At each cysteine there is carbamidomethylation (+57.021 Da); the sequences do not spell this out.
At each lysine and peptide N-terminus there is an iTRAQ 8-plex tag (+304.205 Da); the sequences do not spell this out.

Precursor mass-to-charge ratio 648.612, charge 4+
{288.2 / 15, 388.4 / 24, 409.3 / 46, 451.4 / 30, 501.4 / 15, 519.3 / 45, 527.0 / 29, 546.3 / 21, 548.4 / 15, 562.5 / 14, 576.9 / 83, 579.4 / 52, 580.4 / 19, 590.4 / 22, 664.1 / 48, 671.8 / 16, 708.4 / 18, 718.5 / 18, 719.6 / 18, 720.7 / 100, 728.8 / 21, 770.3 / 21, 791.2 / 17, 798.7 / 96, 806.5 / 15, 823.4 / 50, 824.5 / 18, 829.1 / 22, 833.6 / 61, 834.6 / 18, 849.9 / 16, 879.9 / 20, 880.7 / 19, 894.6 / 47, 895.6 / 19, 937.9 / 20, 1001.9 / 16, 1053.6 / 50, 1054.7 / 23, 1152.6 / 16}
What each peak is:
y3 +SFR: 409.3
y5 +GI: 579.4
y6 +E: 708.4
y7 +D: 823.4
y8 +A: 894.6
y9++ +K: 664.1
y10++ +L: 720.7
y11++ +V: 770.3
y12++ +G: 798.7
y13++ +Y: 879.9
y14++ +D: 937.9
y15++ +Q: 1001.9
b2 +TI: 519.3
b3 +A: 590.4
b4 +Q: 718.5
b5 +D: 833.6
b7 +YG: 1053.6
b8 +V: 1152.6
b8++: 576.9
b10++ +LK: 849.9
b2-H2O: 501.4
y5 isotope: 580.4
y7 isotope: 824.5
b5 isotope: 834.6
y8 isotope: 895.6
b7 isotope: 1054.7
Peptide matches:
#1 TIAQDYGVLKADEGISFR (99%)
Modifications: only the fixed ones; Calculated mass: 2590.4216 Da; Explained intensity: 78%; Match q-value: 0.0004; Neutral mass: 2590.419 Da

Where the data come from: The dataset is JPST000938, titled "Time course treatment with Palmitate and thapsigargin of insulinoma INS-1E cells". In terms of species, the sample is from Rattus rattus. Sample conditions: material: INS-1E insulinoma cells; strain: INS-1E. Proteolysis was carried out with trypsin. Fragmentation: CID; instrument: LTQ Orbitrap Velos. Fragment m/z values are accurate only to about 0.5.